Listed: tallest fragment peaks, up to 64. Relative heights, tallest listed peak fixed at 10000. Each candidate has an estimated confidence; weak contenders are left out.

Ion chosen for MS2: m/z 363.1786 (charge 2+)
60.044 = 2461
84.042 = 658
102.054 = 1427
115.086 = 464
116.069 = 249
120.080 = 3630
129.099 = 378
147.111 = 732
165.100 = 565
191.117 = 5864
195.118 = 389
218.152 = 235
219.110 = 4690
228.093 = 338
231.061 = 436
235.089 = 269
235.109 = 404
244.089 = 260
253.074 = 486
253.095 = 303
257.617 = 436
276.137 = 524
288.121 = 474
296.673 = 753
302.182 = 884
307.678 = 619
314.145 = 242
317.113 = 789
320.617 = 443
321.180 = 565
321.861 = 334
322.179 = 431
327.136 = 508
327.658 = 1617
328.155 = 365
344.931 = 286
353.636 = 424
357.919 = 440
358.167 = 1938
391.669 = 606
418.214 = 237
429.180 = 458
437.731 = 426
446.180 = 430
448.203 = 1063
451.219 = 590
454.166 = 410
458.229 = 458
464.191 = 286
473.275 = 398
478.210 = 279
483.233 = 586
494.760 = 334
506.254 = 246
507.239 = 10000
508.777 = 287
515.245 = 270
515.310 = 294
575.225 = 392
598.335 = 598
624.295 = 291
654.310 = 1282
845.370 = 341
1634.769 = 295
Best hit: AFGESSK
Reliability: 90%
Molecular formula: C31H48N8O12
Precursor mass error: +4.8 ppm
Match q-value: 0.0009
Observed mass: 724.343 Da
Residues the ladder does not order: none
Annotation: y5 507.239, a2 191.117, b2 219.110, immonium F 120.080, immonium S 60.044, y6++ 327.658, immonium E 102.054, y6 654.310, y1 147.111, y3 321.180, b3 276.137

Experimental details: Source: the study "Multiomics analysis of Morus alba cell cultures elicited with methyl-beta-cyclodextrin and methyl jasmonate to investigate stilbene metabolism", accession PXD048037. Sample from Morus alba. Sample details: material: suspension culture cells; extract: total protein, phenol extraction, tryptic digest. Peptides were generated by digestion with trypsin. Acquisition details: instrument 6550 iFunnel Q-TOF LC/MS, fragmentation CID.